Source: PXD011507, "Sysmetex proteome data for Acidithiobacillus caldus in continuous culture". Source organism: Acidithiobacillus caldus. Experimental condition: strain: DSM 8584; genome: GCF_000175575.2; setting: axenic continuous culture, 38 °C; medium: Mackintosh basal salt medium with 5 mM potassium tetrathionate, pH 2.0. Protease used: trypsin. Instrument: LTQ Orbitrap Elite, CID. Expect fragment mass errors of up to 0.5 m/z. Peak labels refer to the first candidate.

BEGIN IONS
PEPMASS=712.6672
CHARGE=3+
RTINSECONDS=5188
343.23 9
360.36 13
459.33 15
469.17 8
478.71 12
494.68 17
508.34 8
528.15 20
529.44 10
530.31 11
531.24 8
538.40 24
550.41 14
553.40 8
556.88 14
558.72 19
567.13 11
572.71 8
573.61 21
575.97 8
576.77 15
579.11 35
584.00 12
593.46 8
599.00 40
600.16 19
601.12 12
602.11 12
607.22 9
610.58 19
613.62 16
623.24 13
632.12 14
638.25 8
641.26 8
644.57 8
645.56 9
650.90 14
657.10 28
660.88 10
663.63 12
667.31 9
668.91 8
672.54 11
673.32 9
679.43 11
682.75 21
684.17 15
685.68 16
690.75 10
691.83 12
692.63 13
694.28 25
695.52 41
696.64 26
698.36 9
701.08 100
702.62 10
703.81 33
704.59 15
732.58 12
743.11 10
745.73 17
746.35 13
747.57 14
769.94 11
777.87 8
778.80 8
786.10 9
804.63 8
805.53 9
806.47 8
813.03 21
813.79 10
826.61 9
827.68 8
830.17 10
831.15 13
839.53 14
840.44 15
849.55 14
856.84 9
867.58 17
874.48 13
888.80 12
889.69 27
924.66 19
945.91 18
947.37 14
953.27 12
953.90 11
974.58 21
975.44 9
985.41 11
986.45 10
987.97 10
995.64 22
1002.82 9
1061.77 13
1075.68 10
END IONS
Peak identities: 360.36 [y3] | 459.33 [y4] | 530.31 [y5] | 974.58 [y10] | 840.44 [y17(2+)] | 528.15 [b5] | 599.00 [b6] | 746.35 [b7] | 874.48 [b8] | 538.40 [b10(2+)] | 839.53 [b17(2+)] | 945.91 [b19(2+)] | 995.64 [b20(2+)] | 600.16 [b6 13C] | 975.44 [y10 13C]
Call: HDFGAAFQNSSGGDTNAVNVK
Posterior probability: 99%
Other candidates: none in contention
Modifications: none
Theoretical neutral mass: 2134.9668 Da
Share of listed intensity explained: 18%
Bonds covered: 12 of 20
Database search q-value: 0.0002
From protein: Outer membrane protein beta-barrel domain-containing protein (BAE30_02915, A0A1E7Z037)